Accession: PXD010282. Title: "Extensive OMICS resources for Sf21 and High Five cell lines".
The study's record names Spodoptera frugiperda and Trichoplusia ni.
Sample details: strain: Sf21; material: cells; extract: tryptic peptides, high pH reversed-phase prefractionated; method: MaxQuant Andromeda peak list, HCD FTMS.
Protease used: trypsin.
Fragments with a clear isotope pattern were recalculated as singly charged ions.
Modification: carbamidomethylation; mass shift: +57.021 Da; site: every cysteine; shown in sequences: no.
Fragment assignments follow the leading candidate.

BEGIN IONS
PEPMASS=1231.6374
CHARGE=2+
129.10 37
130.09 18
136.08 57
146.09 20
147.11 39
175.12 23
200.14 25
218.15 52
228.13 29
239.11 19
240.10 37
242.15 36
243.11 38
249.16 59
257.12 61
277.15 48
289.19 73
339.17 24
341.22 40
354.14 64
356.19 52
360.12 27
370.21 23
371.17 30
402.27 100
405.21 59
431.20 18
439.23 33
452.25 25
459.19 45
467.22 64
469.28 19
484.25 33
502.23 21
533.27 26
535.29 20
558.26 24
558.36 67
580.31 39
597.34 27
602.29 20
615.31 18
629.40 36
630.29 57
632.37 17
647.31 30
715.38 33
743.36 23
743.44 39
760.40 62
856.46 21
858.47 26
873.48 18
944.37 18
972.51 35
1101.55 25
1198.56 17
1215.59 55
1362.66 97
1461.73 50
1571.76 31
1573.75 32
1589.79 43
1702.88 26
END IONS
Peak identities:
147.11	y1
218.15	y2
289.19	y3
402.27	y4
558.36	y6
629.40	y7
743.44	y8
858.47	y9
972.51	y10
1101.55	y11
1215.59	y12
1362.66	y13
1461.73	y14
1589.79	y15
1702.88	y16
277.15	b2
405.21	b3
533.27	b4
647.31	b5
760.40	b6
873.48	b7
129.10	y1-H2O
130.09	y1-NH3
200.14	y2-H2O
1198.56	y12-NH3
630.29	b5-NH3
856.46	b7-NH3
249.16	a2
228.13	internal NL
242.15	internal LQ
243.11	internal QN
257.12	internal QQ
341.22	internal NLI
356.19	internal QNL
370.21	internal LQQ
371.17	internal QQN
469.28	internal QNLI
484.25	internal LQQN
136.08	Imm-Y
Peptide call: YLQQNLIQVFNENDNAGVLAAK (confidence 0.99)
Monoisotopic mass: 2461.2601 Da | Bonds covered: 19 of 21 | Neutral mass: 2461.260 Da